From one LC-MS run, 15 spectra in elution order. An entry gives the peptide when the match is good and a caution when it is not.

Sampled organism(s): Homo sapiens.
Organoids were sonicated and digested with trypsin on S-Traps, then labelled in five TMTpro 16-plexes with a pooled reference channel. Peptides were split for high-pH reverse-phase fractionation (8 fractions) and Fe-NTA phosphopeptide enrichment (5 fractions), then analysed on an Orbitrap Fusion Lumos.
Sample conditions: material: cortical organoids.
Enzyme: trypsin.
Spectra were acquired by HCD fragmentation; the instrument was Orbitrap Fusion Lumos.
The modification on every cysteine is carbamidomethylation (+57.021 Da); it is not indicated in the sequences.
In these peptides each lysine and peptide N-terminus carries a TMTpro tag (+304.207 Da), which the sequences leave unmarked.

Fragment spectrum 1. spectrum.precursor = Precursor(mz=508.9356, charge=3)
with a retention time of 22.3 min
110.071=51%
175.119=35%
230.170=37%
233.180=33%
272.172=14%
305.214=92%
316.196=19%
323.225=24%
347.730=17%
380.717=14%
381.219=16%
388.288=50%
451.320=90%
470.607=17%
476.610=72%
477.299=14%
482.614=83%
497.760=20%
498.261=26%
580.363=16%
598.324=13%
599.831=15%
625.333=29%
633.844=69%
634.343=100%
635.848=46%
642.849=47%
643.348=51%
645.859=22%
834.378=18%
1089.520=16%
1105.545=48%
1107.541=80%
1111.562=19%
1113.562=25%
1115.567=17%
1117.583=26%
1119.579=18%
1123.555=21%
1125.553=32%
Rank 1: TRS(+79.97)ESEK, probability 0.45; or T(+79.97)RSESEK, probability 0.45
Positional isomers that this scan does not fully resolve.
Neutral mass: 1523.785 Da
Annotation (best match): 451.320 -> y1; 580.363 -> y2; 316.196 -> b3-H3PO4^2; 380.717 -> b4-H3PO4^2; 305.214 -> tag ion

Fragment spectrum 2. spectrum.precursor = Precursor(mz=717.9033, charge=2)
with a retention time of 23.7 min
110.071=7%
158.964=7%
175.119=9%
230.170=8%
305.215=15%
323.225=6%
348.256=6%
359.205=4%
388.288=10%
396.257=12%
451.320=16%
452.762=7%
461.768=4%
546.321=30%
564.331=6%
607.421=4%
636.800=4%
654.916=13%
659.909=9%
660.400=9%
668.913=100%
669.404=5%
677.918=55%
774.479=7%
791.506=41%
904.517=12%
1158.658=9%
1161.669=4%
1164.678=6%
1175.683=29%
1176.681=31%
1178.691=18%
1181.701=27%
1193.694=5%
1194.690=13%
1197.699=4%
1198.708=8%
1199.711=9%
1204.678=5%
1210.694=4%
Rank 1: SAT(+79.97)PSRK, probability 0.75; or S(+79.97)ATPSRK, probability 0.15
Positional isomers that this scan does not fully resolve.
Neutral mass: 1433.792 Da
Annotation (best match): 451.320 -> y1; 607.421 -> y2; 791.506 -> y4; 396.257 -> y4^2; 774.479 -> y4-NH3; 546.321 -> b3-H3PO4; 668.913 -> parent-H3PO4^2; 305.215 -> tag ion

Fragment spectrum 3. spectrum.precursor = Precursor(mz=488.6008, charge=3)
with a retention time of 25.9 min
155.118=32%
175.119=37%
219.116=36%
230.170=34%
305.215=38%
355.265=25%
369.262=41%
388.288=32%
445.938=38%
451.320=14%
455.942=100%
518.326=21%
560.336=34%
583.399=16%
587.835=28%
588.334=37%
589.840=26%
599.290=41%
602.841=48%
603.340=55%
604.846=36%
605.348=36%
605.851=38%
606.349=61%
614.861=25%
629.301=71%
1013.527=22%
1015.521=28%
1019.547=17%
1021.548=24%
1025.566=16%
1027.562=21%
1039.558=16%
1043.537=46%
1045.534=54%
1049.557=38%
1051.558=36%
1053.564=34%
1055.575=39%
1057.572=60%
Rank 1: KPSGGSS(+79.97)R, probability 0.60; or KPSGGS(+79.97)SR, probability 0.25
Positional isomers that this scan does not fully resolve.
Neutral mass: 1462.781 Da
Annotation (best match): 175.119 -> y1; 369.262 -> b1^2; 518.326 -> b5^2; 629.301 -> y7-H3PO4; 455.942 -> parent-H3PO4^3; 305.215 -> tag ion

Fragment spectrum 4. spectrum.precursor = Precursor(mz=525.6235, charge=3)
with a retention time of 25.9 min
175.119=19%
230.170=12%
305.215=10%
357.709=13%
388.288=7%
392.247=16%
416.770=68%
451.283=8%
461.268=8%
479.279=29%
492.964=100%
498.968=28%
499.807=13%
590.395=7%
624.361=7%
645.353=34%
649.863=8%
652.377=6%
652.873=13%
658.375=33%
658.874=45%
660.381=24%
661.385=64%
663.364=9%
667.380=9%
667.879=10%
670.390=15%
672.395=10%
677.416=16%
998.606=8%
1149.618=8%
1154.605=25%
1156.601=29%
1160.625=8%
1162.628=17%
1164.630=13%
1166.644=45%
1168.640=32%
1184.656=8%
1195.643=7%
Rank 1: SSPS(+79.97)PQKR, probability 0.99
Calculated mass: 1573.8475 Da
Mass error: +0.8 ppm
Neutral mass: 1573.849 Da
Annotation: 175.119 -> y1; 416.770 -> y4^2; 392.247 -> b1; 479.279 -> b2; 590.395 -> y2-NH3; 998.606 -> y6-H3PO4; 499.807 -> y6-H3PO4^2; 461.268 -> b2-H2O; 645.353 -> b4-H3PO4; 451.283 -> a2; 492.964 -> parent-H3PO4^3; 305.215 -> tag ion

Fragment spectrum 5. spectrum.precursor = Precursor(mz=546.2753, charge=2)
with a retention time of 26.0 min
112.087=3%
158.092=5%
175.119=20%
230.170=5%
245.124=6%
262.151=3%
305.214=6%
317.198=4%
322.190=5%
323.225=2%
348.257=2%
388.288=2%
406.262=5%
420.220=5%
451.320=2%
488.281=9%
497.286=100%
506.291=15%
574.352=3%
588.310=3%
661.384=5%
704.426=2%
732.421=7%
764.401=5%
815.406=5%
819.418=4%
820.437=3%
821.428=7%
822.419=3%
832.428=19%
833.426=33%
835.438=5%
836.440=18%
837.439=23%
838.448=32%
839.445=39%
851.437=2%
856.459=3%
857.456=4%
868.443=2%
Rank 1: TVS(+79.97)SASR, probability 0.90; or T(+79.97)VSSASR, probability 0.05
Positional isomers that this scan does not fully resolve.
Calculated mass: 1090.5344 Da
Mass error: +1.5 ppm
Neutral mass: 1090.536 Da
Annotation (best match): 175.119 -> y1; 262.151 -> y2; 420.220 -> y4; 406.262 -> b1; 158.092 -> y1-NH3; 245.124 -> y2-NH3; 588.310 -> y6-H3PO4; 574.352 -> b3-H3PO4; 661.384 -> b4-H3PO4; 732.421 -> b5-H3PO4; 497.286 -> parent-H3PO4^2; 112.087 -> R-NH3 immonium; 305.214 -> tag ion

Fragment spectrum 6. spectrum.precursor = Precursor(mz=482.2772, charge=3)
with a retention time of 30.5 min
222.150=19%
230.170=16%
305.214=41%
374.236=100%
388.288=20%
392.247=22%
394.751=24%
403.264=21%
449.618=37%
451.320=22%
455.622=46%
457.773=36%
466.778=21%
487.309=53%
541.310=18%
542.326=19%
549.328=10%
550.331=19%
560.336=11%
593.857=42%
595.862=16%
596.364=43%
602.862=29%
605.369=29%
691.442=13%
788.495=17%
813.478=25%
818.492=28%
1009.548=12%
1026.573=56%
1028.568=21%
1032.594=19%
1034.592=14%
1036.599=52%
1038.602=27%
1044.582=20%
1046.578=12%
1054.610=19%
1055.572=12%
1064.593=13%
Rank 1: S(+79.97)PAPTRK, probability 0.99
Calculated mass: 1443.8096 Da
Mass error: +0.1 ppm
Neutral mass: 1443.810 Da
Annotation: 451.320 -> y1; 403.264 -> y4^2; 487.309 -> y6^2; 691.442 -> y3-NH3; 788.495 -> y4-NH3; 394.751 -> y4-NH3^2; 542.326 -> b3-H3PO4; 449.618 -> parent-H3PO4^3; 305.214 -> tag ion

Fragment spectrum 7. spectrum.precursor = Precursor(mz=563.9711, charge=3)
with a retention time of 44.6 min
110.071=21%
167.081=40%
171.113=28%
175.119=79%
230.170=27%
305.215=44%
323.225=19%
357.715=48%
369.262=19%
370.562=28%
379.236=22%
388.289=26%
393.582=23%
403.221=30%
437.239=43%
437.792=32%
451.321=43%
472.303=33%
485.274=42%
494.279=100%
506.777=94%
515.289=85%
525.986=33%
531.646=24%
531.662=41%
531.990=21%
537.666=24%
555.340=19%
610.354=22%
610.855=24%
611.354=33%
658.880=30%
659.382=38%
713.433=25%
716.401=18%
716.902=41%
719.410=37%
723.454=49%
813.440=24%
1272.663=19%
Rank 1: RSPS(+79.97)APVCK, probability 0.75; or RS(+79.97)PSAPVCK, probability 0.15
Positional isomers that this scan does not fully resolve.
Neutral mass: 1688.891 Da
Annotation (best match): 451.321 -> y1; 611.354 -> y2; 357.715 -> b4-H3PO4^2; 305.215 -> tag ion

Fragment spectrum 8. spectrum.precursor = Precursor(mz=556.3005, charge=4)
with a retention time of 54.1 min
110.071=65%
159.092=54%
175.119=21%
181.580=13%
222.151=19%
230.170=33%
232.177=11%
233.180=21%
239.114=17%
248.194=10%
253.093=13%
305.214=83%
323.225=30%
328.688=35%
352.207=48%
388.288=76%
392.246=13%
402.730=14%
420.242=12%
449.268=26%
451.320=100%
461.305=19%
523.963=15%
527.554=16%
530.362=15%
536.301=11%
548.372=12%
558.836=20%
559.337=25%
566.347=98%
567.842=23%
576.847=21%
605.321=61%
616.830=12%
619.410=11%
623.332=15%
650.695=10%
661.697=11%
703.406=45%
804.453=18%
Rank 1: SGSS(+79.97)PKWTHDK, probability 0.98
Calculated mass: 2221.1714 Da
Mass error: +0.7 ppm
Neutral mass: 2221.173 Da
Annotation: 451.320 -> y1; 566.347 -> y2; 703.406 -> y3; 352.207 -> y3^2; 804.453 -> y4; 402.730 -> y4^2; 392.246 -> b1; 449.268 -> b2; 536.301 -> b3; 616.830 -> b6^2; 605.321 -> b4-H3PO4; 567.842 -> b6-H3PO4^2; 239.114 -> internal TH; 253.093 -> internal HD; 530.362 -> internal PK; 110.071 -> H immonium; 159.092 -> W immonium; 305.214 -> tag ion

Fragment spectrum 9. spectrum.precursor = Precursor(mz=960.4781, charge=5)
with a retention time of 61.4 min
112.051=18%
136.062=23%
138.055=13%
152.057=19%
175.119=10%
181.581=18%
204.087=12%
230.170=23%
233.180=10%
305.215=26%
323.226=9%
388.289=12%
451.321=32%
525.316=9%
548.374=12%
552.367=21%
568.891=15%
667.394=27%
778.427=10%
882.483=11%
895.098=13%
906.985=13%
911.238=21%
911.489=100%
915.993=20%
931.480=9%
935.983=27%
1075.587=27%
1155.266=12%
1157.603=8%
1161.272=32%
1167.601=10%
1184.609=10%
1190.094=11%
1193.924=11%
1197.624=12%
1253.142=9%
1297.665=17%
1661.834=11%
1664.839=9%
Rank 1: SSSKDS(+79.97)RPSQAAGDNQGDEAKEQTFSGGTSQDTK, probability 0.15; or SS(+79.97)SKDSRPSQAAGDNQGDEAKEQTFSGGTSQDTK, probability 0.10; or SSSKDSRPS(+79.97)QAAGDNQGDEAKEQTFSGGTSQDTK, probability 0.10; or S(+79.97)SSKDSRPSQAAGDNQGDEAKEQTFSGGTSQDTK, probability 0.10
Positional isomers that this scan does not fully resolve.
Neutral mass: 4797.354 Da
Annotation (best match): 451.321 -> y1; 552.367 -> y2; 667.394 -> y3; 882.483 -> y5; 1184.609 -> y9; 778.427 -> y4-NH3; 1190.094 -> b18-H3PO4^2; 305.215 -> tag ion

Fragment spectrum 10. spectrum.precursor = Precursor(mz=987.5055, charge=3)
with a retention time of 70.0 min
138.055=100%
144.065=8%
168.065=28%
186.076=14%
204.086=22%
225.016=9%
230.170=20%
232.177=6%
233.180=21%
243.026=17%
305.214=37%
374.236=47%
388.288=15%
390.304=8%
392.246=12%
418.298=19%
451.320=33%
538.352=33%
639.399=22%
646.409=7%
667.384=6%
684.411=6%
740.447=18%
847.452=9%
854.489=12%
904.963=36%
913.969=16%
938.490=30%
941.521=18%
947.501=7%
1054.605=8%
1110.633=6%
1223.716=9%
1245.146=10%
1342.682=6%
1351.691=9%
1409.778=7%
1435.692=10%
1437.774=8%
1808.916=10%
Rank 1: S(+79.97)PGRPTQGALGEQQDLSNTTSK, probability 0.95
Calculated mass: 2959.4897 Da
Mass error: +1.7 ppm
Neutral mass: 2959.495 Da
Annotation: 451.320 -> y1; 538.352 -> y2; 639.399 -> y3; 740.447 -> y4; 854.489 -> y5; 941.521 -> y6; 1054.605 -> y7; 1245.146 -> y21^2; 684.411 -> b4-H3PO4; 1437.774 -> b12-H3PO4; 847.452 -> b14-H3PO4^2; 1808.916 -> b15-H3PO4; 904.963 -> b15-H3PO4^2; 305.214 -> tag ion

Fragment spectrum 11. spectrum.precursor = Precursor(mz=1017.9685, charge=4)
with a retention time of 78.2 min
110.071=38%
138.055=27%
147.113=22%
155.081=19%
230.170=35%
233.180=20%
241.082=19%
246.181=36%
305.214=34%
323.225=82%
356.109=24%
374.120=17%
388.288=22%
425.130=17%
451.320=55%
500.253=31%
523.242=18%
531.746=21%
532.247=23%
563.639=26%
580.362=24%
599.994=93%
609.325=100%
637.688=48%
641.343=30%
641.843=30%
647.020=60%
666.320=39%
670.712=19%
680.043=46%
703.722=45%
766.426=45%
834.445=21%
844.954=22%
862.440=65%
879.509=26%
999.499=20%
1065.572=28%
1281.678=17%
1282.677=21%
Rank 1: CGSGPVHIS(+79.97)GQHLVAVEEDAESEDEEEEDVK, probability 0.45; or CGSGPVHISGQHLVAVEEDAES(+79.97)EDEEEEDVK, probability 0.15
Positional isomers that this scan does not fully resolve.
Neutral mass: 4067.845 Da
Annotation (best match): 451.320 -> y1; 666.320 -> b4; 862.440 -> b6; 999.499 -> b7; 500.253 -> b7^2; 834.445 -> a6; 110.071 -> H immonium; 305.214 -> tag ion

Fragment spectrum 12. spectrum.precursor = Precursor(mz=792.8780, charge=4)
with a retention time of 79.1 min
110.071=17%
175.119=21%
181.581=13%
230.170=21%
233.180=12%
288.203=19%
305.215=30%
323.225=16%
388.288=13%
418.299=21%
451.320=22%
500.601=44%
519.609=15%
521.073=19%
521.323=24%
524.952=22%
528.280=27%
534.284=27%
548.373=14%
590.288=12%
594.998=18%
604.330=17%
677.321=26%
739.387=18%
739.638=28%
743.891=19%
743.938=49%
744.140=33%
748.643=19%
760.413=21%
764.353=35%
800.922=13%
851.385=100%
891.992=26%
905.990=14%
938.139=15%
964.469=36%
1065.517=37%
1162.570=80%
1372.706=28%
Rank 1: LREQGTESRSS(+79.97)T(+79.97)PLPTISSSAENTR, probability 0.20; or LREQGTESRS(+79.97)ST(+79.97)PLPTISSSAENTR, probability 0.15; or LREQGTES(+79.97)RSST(+79.97)PLPTISSSAENTR, probability 0.15; or LREQGT(+79.97)ESRSST(+79.97)PLPTISSSAENTR, probability 0.15
Positional isomers that this scan does not fully resolve.
Neutral mass: 3167.483 Da
Annotation (best match): 175.119 -> y1; 590.288 -> y5; 677.321 -> y6; 764.353 -> y7; 851.385 -> y8; 964.469 -> y9; 1065.517 -> y10; 1162.570 -> y11; 1372.706 -> y13; 418.299 -> b1; 305.215 -> tag ion

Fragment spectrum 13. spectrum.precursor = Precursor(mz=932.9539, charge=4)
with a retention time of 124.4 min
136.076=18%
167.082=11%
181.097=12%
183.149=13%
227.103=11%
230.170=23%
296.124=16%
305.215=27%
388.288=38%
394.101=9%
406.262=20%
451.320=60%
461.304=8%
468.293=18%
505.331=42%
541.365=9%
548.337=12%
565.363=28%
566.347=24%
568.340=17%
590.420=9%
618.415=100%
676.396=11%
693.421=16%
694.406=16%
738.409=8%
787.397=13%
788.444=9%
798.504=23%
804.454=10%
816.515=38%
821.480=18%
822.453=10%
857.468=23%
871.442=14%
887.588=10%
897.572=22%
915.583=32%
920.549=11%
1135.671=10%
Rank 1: SGKQGS(+79.97)PDQVS(+79.97)PVSEMTSTSLYQDK, probability 0.70; or S(+79.97)GKQGSPDQVS(+79.97)PVSEMTSTSLYQDK, probability 0.10
Positional isomers that this scan does not fully resolve.
Neutral mass: 3727.786 Da
Annotation (best match): 451.320 -> y1; 566.347 -> y2; 694.406 -> y3; 857.468 -> y4; 787.397 -> b9^2; 548.337 -> y2-H2O; 676.396 -> y3-H2O; 1135.671 -> b6-H3PO4; 568.340 -> b6-H3PO4^2; 738.409 -> b9-H3PO4^2; 871.442 -> b11-H3PO4^2; 136.076 -> Y immonium; 305.215 -> tag ion

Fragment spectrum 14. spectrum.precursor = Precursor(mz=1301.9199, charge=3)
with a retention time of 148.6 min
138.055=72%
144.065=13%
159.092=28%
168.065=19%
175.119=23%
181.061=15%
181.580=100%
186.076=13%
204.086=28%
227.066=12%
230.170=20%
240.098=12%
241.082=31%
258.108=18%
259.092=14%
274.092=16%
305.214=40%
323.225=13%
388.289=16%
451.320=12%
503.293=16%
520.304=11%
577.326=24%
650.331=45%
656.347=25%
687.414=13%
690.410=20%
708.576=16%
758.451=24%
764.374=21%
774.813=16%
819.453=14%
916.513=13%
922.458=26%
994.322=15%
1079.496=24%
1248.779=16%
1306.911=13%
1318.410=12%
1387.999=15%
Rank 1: TEDGGWEWS(+79.97)DDEFDEESEEGKAAISQLR, probability 0.45; or TEDGGWEWSDDEFDEES(+79.97)EEGKAAISQLR, probability 0.40
Positional isomers that this scan does not fully resolve.
Neutral mass: 3902.738 Da
Annotation (best match): 175.119 -> y1; 503.293 -> y4; 687.414 -> y6; 758.451 -> y7; 650.331 -> b3; 764.374 -> b5; 1079.496 -> b7; 690.410 -> internal EGKA; 159.092 -> W immonium; 305.214 -> tag ion

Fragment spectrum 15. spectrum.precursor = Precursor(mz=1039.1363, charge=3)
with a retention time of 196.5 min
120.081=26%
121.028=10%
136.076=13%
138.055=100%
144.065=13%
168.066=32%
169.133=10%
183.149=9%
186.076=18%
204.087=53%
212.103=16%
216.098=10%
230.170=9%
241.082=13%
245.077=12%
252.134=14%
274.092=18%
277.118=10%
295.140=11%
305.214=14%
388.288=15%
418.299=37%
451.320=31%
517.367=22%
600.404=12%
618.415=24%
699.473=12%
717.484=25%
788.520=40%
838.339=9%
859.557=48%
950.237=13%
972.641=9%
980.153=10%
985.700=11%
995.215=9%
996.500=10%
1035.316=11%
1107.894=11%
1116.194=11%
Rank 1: IVTVAAIS(+79.97)QDSNPAT(+79.97)PNVSTNM(+15.99)EEF, probability 0.25; or IVTVAAIS(+79.97)QDSNPATPNVS(+79.97)TNM(+15.99)EEF, probability 0.15; or IVTVAAISQDS(+79.97)NPAT(+79.97)PNVSTNM(+15.99)EEF, probability 0.10; or IVTVAAISQDSNPAT(+79.97)PNVS(+79.97)TNM(+15.99)EEF, probability 0.10
Positional isomers that this scan does not fully resolve.
Neutral mass: 3114.387 Da
Annotation (best match): 418.299 -> b1; 517.367 -> b2; 618.415 -> b3; 717.484 -> b4; 788.520 -> b5; 859.557 -> b6; 972.641 -> b7; 277.118 -> y2-H2O; 600.404 -> b3-H2O; 699.473 -> b4-H2O; 120.081 -> F immonium; 305.214 -> tag ion